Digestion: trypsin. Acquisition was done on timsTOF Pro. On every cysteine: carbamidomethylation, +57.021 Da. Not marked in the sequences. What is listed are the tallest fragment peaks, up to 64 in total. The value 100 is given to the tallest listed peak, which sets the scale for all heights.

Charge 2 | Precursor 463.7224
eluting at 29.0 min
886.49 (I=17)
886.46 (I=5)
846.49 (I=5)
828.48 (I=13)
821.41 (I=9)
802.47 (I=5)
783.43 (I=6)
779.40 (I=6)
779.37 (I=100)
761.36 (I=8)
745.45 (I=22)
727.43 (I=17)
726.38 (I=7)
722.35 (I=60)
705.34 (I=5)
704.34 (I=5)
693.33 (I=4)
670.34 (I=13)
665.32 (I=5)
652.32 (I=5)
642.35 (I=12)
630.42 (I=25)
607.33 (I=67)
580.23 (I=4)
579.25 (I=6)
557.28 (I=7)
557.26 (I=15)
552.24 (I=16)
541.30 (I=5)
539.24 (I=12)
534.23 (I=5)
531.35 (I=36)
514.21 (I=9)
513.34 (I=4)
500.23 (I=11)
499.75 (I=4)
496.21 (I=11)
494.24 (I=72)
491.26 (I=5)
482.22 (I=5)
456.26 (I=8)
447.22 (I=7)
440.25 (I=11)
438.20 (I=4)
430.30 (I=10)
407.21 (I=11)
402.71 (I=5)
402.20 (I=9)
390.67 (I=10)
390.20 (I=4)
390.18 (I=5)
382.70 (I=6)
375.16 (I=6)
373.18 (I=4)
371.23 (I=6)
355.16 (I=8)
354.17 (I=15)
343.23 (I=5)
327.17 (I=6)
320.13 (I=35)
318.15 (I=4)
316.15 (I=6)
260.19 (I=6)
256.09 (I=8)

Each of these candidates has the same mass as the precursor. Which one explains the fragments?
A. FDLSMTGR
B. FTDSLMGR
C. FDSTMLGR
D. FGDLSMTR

Select D (FGDLSMTR). How many b and y ions match? 1 for A, 1 for B, 1 for C and 6 for D.

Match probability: 0.99
Assigned peaks: y3 407.21, y4 494.24, y5 607.33, y6 722.35, y7 779.37, b3 320.13, y3-NH3 390.18, y6-H2O 704.34, y6-NH3 705.34, y7-H2O 761.36, internal GDLS 373.18